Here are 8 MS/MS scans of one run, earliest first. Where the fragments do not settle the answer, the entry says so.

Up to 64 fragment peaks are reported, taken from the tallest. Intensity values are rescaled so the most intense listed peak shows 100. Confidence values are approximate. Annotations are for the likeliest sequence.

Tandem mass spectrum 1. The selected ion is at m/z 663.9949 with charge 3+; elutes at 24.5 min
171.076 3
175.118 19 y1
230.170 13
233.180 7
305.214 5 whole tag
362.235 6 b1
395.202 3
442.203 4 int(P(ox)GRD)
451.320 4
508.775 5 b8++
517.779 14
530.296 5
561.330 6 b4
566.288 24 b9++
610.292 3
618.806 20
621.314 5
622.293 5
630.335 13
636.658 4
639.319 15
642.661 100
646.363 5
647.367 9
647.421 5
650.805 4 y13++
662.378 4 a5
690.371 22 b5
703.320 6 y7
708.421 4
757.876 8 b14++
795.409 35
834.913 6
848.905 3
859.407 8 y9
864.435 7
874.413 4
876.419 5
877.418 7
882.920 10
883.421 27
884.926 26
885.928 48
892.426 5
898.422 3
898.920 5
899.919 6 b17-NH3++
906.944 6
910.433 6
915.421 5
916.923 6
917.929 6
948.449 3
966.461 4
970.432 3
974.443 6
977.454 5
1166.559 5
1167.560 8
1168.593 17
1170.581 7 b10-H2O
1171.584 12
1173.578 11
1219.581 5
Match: (tmtpro)-GAAGEP(ox)GRDGVP(ox)GGP(ox)GMR
Est. probability: 40%
Competing matches: (tmtpro)-GAAGEP(ox)GRDGVP(ox)GGPGM(ox)R, probability 30%
The site of the modification is ambiguous.

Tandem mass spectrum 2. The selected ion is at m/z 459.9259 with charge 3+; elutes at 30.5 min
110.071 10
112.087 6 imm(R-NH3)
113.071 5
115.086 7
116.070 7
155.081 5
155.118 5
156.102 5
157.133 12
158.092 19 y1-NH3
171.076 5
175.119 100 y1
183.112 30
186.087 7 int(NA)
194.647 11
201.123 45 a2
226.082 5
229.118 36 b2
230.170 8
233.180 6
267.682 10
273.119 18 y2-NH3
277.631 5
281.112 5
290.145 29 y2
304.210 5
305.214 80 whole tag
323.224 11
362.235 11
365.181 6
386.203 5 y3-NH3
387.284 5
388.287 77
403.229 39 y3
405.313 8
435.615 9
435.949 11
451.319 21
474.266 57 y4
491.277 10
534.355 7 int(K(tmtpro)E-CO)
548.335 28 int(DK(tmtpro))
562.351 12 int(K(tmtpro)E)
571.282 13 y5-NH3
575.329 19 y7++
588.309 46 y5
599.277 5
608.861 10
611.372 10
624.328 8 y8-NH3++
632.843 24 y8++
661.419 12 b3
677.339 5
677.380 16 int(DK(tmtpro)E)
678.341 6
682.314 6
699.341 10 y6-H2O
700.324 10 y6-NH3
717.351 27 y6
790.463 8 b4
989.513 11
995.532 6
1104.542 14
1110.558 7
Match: LDK(tmtpro)ENAIDR
Est. probability: 50%
Competing matches: LDK(tmtpro)ENALDR, probability 50%
I/L variants: identical fragment masses.

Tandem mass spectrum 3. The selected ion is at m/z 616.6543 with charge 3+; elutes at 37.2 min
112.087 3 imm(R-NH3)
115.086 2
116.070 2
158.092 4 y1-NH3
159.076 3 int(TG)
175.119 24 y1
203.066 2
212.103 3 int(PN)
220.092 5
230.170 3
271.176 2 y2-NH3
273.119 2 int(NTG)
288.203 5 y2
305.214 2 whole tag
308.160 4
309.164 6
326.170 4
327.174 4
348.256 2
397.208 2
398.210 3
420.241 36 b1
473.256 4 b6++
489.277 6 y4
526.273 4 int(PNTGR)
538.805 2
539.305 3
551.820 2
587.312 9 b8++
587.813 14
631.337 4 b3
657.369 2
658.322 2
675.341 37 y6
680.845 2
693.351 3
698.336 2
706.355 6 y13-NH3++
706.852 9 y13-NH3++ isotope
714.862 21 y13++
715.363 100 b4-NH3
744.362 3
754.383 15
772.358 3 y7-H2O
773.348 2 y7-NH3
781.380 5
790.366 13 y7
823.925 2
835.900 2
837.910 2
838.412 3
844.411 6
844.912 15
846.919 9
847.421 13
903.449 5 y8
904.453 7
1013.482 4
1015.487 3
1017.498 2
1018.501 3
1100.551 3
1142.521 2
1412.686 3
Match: (tmtpro)-DPNTGRLN(deam)GESNLR
Est. probability: 99%
Competing matches: none
Bond coverage: 8 of 13
Protein: Apolipoprotein B-100 (APOB, P04114)

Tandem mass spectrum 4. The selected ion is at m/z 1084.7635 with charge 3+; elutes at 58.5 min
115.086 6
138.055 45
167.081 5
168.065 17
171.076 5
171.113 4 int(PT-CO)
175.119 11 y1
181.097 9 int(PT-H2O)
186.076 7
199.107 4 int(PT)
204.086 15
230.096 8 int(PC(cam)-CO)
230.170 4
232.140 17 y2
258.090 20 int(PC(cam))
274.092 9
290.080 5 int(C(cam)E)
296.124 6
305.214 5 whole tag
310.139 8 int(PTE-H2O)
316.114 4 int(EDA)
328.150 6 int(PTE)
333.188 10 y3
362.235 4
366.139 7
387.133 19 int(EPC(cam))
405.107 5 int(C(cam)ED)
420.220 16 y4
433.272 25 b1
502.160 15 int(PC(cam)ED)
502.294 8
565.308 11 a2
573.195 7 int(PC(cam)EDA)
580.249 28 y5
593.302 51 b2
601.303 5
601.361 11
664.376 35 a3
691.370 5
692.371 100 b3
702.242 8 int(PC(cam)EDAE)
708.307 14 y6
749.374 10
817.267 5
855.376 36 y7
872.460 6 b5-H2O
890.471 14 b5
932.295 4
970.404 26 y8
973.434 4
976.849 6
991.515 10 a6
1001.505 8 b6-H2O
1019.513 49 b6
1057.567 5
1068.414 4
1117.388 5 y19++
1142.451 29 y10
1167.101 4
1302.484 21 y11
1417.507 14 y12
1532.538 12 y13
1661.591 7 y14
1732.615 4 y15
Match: (tmtpro)-QC(cam)VPTEPC(cam)EDAEDDC(cam)GN(deam)DFQC(cam)STGR
Est. probability: 98%
Competing matches: none
Bond coverage: 19 of 24
Protein: Complement component C9 (C9, P02748)

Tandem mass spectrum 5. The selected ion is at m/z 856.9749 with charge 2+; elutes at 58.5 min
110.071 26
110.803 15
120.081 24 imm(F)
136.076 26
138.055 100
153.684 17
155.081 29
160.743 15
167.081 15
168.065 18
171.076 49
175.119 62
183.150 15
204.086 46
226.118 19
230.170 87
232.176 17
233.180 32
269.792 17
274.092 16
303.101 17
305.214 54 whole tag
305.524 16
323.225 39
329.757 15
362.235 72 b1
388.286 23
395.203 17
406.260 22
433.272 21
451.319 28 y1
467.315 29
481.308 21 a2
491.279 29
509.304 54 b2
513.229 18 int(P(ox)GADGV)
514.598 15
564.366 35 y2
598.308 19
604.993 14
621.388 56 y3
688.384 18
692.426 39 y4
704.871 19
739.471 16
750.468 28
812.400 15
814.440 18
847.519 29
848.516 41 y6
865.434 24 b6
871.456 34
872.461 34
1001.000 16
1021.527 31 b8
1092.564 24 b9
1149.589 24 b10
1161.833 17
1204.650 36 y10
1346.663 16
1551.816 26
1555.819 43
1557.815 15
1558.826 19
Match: (tmtpro)-GFP(ox)GADGVAGP(ox)K(tmtpro)
Est. probability: 70%
Competing matches: none

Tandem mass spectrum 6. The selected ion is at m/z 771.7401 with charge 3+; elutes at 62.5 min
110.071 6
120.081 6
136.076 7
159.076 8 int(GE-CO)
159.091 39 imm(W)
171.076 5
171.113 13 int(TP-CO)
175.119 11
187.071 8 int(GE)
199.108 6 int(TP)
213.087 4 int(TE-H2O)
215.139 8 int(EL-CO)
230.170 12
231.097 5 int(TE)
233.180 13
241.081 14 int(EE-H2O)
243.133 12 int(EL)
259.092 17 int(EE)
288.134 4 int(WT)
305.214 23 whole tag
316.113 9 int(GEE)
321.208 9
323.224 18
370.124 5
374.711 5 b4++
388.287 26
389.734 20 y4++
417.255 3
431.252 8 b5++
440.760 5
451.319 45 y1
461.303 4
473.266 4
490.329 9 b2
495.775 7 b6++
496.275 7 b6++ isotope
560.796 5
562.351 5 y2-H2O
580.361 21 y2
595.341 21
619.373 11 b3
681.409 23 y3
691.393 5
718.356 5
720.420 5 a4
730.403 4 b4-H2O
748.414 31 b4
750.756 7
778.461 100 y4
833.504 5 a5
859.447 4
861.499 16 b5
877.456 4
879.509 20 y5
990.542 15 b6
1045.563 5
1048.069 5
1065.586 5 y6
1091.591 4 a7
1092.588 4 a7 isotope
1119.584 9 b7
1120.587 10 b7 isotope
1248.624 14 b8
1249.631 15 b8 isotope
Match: K(tmtpro)GEELEEEWTPTEK(tmtpro)
Est. probability: 95%
Competing matches: (tmtpro)-KGEELEEEWTPTEK(tmtpro), probability 5%
The site of the modification is ambiguous.
Bond coverage: 12 of 13
Protein: Adipocyte enhancer-binding protein 1 (AEBP1, Q8IUX7)

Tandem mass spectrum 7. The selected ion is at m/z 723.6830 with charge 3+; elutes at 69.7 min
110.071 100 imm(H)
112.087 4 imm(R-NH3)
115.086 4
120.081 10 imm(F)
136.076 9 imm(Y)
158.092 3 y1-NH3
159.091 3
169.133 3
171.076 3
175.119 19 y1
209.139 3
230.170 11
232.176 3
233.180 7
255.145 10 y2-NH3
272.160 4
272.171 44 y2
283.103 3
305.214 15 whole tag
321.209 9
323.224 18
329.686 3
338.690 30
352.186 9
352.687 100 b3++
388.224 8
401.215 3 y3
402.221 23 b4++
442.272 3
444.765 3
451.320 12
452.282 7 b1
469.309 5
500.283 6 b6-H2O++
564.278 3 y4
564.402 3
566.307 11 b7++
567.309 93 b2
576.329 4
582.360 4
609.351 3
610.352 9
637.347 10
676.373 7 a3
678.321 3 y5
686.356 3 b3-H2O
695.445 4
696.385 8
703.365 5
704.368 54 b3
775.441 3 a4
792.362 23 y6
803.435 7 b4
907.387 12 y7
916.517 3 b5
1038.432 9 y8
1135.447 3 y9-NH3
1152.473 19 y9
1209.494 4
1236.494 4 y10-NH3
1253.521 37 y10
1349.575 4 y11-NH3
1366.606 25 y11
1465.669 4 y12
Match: (tmtpro)-FDHVITNMN(deam)NNYEPR
Est. probability: 98%
Competing matches: none
Bond coverage: 14 of 14
Protein: Complement C1q subcomponent subunit B (C1QB, P02746)

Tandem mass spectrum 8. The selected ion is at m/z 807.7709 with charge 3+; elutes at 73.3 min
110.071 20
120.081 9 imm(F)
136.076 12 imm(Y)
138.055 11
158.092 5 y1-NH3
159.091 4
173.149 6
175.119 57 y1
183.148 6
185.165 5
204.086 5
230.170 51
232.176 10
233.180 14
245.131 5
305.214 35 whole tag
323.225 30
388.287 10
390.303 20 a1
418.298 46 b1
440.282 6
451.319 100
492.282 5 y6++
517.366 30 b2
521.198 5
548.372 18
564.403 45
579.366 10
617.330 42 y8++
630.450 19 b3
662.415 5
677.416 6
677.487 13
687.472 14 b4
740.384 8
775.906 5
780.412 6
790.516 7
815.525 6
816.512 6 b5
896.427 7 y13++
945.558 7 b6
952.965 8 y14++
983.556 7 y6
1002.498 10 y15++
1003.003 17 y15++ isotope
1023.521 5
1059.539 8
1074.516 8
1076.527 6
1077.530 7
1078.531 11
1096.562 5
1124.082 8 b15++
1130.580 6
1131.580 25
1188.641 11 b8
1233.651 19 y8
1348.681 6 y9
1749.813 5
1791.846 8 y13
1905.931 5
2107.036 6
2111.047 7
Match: (tmtpro)-IVLGQ(deam)EQDSYGGK(tmtpro)FDR
Est. probability: 95%
Competing matches: none
Bond coverage: 10 of 15
Protein: Serum amyloid P-component (APCS, P02743)

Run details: Species of origin: Homo sapiens. Enzyme: trypsin. MS instrument: Orbitrap Exploris 480 | fragmentation: HCD.